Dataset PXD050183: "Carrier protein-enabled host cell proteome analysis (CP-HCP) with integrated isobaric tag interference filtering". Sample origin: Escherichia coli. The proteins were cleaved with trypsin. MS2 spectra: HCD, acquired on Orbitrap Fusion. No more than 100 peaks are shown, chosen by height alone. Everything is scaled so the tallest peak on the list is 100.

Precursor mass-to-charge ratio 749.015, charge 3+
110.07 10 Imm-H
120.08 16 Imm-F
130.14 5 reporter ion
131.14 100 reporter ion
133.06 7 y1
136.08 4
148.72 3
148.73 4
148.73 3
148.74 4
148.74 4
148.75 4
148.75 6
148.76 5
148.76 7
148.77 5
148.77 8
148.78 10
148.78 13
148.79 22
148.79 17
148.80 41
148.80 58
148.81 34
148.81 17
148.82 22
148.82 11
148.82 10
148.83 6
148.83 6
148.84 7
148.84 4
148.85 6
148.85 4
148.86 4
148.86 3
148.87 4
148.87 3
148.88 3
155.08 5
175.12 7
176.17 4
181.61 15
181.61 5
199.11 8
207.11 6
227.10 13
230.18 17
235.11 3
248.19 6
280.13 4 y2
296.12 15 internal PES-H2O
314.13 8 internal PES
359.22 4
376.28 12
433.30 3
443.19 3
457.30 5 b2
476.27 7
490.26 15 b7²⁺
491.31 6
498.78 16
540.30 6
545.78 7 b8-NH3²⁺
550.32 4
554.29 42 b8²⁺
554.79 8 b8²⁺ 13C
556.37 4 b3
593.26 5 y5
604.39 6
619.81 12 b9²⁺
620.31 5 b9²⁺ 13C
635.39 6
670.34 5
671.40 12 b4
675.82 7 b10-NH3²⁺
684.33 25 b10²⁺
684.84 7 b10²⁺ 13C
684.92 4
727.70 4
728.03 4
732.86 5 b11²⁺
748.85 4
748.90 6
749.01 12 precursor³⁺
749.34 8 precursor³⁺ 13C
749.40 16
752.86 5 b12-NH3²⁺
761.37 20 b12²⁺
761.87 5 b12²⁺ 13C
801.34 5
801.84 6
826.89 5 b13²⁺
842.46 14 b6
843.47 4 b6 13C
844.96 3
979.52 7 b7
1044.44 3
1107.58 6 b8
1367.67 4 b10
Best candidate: [TMT6plex]-NIVDGNHQMEPGMPESFN
Reliability: 0.99
Lower-ranked matches: none close
Formula: C92[13C]4H146N25[15N]O32S2; Calculated mass: 2244.0142 Da; Intensity explained: 42%; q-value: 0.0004; Protein match: DNA-directed RNA polymerase subunit beta (rpoB, P0A8V4); Position in protein: 1307-1324; Neutral mass: 2244.023 Da; Specificity: one end was not made by the enzyme; Residues the ladder does not order: N1-I2, G5-N6, P14-S16